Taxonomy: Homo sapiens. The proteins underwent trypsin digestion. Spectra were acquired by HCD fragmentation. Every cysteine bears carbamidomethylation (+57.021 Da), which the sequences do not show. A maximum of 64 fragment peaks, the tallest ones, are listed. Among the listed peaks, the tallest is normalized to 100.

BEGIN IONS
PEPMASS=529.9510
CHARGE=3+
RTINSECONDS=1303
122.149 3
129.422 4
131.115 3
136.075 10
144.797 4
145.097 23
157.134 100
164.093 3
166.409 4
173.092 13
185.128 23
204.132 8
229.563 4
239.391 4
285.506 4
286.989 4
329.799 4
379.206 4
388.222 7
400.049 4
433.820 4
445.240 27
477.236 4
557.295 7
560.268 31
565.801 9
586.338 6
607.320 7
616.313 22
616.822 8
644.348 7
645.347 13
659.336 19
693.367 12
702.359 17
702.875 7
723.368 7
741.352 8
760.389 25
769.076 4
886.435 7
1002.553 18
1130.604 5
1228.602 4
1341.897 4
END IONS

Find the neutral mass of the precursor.
Computed: 1586.831 Da. Method: (m/z − 1.00728) × 3.

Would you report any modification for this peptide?
Yes, this peptide carries a diglycine remnant of ubiquitin on K7.

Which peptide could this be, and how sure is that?
1. AITATQK[+114.0429]TVDGPSGK [99%]

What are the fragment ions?
204.132	y2
388.222	y4
445.240	y5
560.268	y6
659.336	y7
760.389	y8
1002.553	y9
1130.604	y10
565.801	y10(2+)
616.313	y11(2+)
702.359	y13(2+)
185.128	b2
586.338	b6
557.295	y10-NH3(2+)
607.320	y11-H2O(2+)
693.367	y13-H2O(2+)
157.134	a2
145.097	int(TA-CO)
173.092	int(TA)
616.822	y11(2+) M+1

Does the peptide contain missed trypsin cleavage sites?
There are none.

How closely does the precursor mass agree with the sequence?
+3.0 ppm, based on a calculated m/z of 529.9494.

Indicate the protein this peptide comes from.
Glyceraldehyde-3-phosphate dehydrogenase (GAPDH, P04406), residues 180 to 194.